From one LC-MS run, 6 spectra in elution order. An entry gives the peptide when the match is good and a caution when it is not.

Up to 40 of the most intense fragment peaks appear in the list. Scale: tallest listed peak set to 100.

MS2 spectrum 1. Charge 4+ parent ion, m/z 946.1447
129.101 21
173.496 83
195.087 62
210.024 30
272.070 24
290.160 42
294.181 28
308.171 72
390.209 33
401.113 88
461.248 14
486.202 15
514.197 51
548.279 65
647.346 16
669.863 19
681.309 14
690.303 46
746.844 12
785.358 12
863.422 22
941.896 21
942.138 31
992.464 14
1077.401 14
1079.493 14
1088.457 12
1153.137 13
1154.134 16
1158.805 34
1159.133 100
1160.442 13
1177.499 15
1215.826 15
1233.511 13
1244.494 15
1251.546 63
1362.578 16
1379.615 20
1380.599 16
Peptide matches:
1. HGIPDETC[+57.0215]NNYQAKDQDC[+57.0215]DKFNQC[+57.0215]GTC[+57.0215]TEFK via the M+1 peak (55%)
2. another sequence or form (45%)
Peak assignments:
129.10: y1-H2O
195.09: b2
290.16: b3-H2O
294.18: y2
308.17: b3
785.36: y6
1244.49: y10

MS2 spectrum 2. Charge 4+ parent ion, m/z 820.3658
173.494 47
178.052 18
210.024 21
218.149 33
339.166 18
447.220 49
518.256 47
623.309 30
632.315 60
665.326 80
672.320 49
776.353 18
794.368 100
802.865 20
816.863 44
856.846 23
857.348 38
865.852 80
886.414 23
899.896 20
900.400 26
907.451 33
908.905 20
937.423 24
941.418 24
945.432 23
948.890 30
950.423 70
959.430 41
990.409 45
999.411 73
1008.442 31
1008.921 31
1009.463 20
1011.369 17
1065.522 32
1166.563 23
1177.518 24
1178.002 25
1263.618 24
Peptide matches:
1. HRSNS[+79.9663]FSDEREFSAPSTPTGTLEFAGGDAK (35%)
2. HRS[+79.9663]NSFSDEREFSAPSTPTGTLEFAGGDAK (30%)
3. HRSNSFS[+79.9663]DEREFSAPSTPTGTLEFAGGDAK (20%)
4. another sequence or form (15%)
Localization is not certain.
Peak assignments, assuming the first:
218.15: y2
447.22: y5
518.26: y6
623.31: y13-H2O^2+
632.32: y13^2+
665.33: y7
776.35: y8-H2O
794.37: y8
816.86: b14-H3PO4^2+
856.85: b14-H2O^2+
857.35: b14-H2O^2+ 13C
865.85: b14^2+
907.45: y9
908.91: b16-H3PO4^2+
948.89: b16-H2O^2+
959.43: b17-H3PO4^2+
999.41: b17-H2O^2+
1011.37: b8
1065.52: y11
1166.56: y12
1263.62: y13

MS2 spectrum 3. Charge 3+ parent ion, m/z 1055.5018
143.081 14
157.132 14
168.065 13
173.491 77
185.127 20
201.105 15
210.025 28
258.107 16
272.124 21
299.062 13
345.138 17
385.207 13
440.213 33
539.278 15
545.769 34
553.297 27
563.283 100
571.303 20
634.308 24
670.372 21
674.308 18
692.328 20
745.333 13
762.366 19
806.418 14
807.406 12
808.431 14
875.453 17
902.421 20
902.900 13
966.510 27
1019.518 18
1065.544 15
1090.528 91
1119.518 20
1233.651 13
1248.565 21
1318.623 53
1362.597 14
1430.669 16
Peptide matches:
1. AAELSVVSTSVISEQ[+0.9840]SEQPMPGMLEPSMTK (40%)
2. AAELSVVSTSVISEQSEQ[+0.9840]PMPGMLEPSMTK (35%)
3. AAELSVVSTSVISEQSEQPMPGMLEPSMTK via the M+1 peak (15%)
Either deamidation, or the instrument picked a heavier isotope.
Peak assignments, assuming the first:
143.08: b2
258.11: EQ internal
272.12: b3
345.14: SEQ internal
385.21: b4
545.77: y10^2+
553.30: b6-H2O
563.28: y5
571.30: b6
670.37: b7
674.31: y6-H2O
692.33: y6
1090.53: y10
1318.62: y12

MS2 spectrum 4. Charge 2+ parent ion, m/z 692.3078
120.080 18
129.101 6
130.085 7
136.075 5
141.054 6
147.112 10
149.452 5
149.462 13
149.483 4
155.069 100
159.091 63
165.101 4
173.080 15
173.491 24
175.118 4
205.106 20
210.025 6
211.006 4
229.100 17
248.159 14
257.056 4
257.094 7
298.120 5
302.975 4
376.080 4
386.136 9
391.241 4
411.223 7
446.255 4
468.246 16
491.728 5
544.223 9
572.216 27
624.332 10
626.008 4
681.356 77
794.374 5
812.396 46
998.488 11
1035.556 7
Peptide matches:
1. C[+39.9949]IEWMGGVGYTK (75%)
2. another sequence or form (25%)
Peak assignments:
129.10: y1-H2O
130.09: y1-NH3
136.08: imm(Y)
147.11: y1
159.09: imm(W)
229.10: a2
248.16: y2
257.09: b2
386.14: b3
411.22: y3
468.25: y4
544.22: a4
572.22: b4
624.33: y6
681.36: y7
794.37: y8-H2O
812.40: y8
998.49: y9

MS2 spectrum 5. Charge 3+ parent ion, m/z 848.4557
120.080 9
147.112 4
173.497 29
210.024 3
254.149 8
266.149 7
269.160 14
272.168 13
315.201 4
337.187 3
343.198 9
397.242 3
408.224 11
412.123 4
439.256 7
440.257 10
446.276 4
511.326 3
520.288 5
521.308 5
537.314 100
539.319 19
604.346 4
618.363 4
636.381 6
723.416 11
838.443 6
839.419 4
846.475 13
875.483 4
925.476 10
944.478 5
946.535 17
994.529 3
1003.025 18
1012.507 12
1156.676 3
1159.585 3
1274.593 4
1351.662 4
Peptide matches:
1. LSAAPVPPAAAPLLDFSSDSVPPAPR (99%)
Peak assignments:
120.08: imm(F)
254.15: b3-H2O
266.15: PPA internal
269.16: y5^2+
272.17: y2
315.20: a4
337.19: PPAA internal
343.20: b4
408.22: PPAAA internal
439.26: PLLD internal
511.33: a6
520.29: y5-NH3
521.31: b6-H2O
537.31: y5
539.32: b6
618.36: b7-H2O
636.38: b7
723.42: y7
838.44: y8
925.48: y9
946.54: b11
1003.03: y20^2+
1012.51: y10
1156.68: b13
1159.59: y11
1274.59: y12

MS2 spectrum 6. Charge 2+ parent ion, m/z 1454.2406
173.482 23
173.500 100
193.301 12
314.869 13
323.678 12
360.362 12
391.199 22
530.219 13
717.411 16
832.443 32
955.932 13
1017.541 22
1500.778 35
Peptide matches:
1. GLYGINEDVFLSVPC[+57.0215]ILGQN[+0.9840]GISDVVK (60%)
2. another sequence or form (40%)
Peak assignments:
391.20: b4
717.41: y7
832.44: y8
1500.78: y14

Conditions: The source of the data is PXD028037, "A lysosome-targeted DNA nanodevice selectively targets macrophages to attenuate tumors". The sample originates from Mus musculus. The proteins had been digested by trypsin. These are HCD spectra acquired on Orbitrap Fusion Lumos.